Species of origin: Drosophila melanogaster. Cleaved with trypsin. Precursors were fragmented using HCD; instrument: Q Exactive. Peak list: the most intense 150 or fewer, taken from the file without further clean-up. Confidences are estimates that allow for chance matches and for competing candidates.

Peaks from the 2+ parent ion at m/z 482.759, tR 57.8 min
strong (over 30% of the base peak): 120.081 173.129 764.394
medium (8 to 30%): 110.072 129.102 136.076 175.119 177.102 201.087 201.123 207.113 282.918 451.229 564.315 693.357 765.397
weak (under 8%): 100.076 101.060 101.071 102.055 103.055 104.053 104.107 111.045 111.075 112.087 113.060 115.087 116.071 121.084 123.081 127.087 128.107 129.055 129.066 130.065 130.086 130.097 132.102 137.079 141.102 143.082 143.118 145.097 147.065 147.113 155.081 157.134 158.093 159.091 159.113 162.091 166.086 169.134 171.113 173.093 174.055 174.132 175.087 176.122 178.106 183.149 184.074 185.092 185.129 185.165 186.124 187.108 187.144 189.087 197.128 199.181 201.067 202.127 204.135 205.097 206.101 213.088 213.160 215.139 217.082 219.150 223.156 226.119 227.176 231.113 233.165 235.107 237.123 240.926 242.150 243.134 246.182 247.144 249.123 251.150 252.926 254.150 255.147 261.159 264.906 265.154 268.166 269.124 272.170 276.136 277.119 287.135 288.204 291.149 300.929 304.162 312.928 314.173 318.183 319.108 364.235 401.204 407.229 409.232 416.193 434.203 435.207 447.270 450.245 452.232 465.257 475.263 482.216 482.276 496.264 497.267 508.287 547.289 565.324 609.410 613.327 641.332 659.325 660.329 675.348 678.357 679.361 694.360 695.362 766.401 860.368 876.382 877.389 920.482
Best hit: SLAEIFER - almost certain, 99%
Modifications: none
Calculated monoisotopic mass: 963.5025 Da
Intensity explained: 56%
Cleavages seen: 6 of 7
From protein: Protein mahjong (mahj, Q9W2F2)
Location: 137-144
Protein's organism: Drosophila melanogaster
Ion assignments: 175.119 is y1 | 304.162 is y2 | 451.229 is y3 | 564.315 is y4 | 693.357 is y5 | 764.394 is y6 | 201.123 is b2 | 401.204 is b4 | 158.093 is y1-NH3 | 287.135 is y2-NH3 | 434.203 is y3-NH3 | 547.289 is y4-NH3 | 675.348 is y5-H2O | 254.150 is b3-H2O | 173.129 is a2 | 157.134 is internal LA-CO | 173.093 is internal AE-CO | 185.129 is internal LA | 201.087 is internal AE | 215.139 is internal EI-CO | 233.165 is internal IF-CO | 243.134 is internal EI | 249.123 is internal FE-CO | 261.159 is internal IF | 277.119 is internal FE | 314.173 is internal LAE | 102.055 is imm. E | 112.087 is imm. R-NH3 | 120.081 is imm. F | 121.084 is imm. F isotope | 174.132 is a2 isotope | 176.122 is y1 isotope | 202.127 is b2 isotope | 435.207 is y3-NH3 isotope | 452.232 is y3 isotope | 694.360 is y5 isotope | 695.362 is y5 2nd isotope | 765.397 is y6 isotope | 766.401 is y6 2nd isotope